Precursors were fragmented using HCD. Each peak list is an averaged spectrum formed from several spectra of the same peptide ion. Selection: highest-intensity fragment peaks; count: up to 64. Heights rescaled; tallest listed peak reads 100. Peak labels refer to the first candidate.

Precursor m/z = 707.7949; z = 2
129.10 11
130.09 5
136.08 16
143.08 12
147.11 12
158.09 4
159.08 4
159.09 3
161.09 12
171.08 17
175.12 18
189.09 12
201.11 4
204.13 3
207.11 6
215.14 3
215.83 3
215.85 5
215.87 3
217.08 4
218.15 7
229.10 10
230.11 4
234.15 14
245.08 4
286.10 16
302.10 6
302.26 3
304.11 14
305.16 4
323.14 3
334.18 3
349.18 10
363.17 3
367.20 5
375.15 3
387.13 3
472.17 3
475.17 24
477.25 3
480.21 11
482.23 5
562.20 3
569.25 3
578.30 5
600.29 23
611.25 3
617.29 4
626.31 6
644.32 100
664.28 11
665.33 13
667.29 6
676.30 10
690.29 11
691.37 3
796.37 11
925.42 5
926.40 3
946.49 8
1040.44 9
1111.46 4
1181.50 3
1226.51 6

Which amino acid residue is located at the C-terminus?
Residue: lysine (K).

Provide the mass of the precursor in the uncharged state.
Applying (m/z − 1.00728) × 2 yields 1413.575 Da.

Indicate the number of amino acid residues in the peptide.
Length: 13 residues.

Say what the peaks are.
y(1) at 147.11; y(2) at 218.15; y(4) at 477.25; y(5) at 578.30; y(6) at 665.33; y(7) at 796.37; y(8) at 925.42; y(9) at 1040.44; y(11) at 1226.51; y(12)++ at 664.28; b(2) at 189.09; b(3) at 304.11; b(4) at 375.15; y(1)-H2O at 129.10; y(1)-NH3 at 130.09; b(2)-H2O at 171.08; b(3)-H2O at 286.10; b(5)-H2O at 472.17; a(2) at 161.09; int. DAD at 302.10

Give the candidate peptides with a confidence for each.
1. STDADEMSTQMAK (confidence 99%)

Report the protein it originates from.
Chaperone protein HtpG (htpG, P0A6Z3), residues 540 to 552.

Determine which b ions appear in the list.
b2, b3 and b4.

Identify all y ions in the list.
y1, y2, y4, y5, y6, y7, y8, y9, y11 and y12.

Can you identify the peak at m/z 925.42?
m/z 925.42: y(8), the last 8 residues (EMSTQMAK), charge 1+.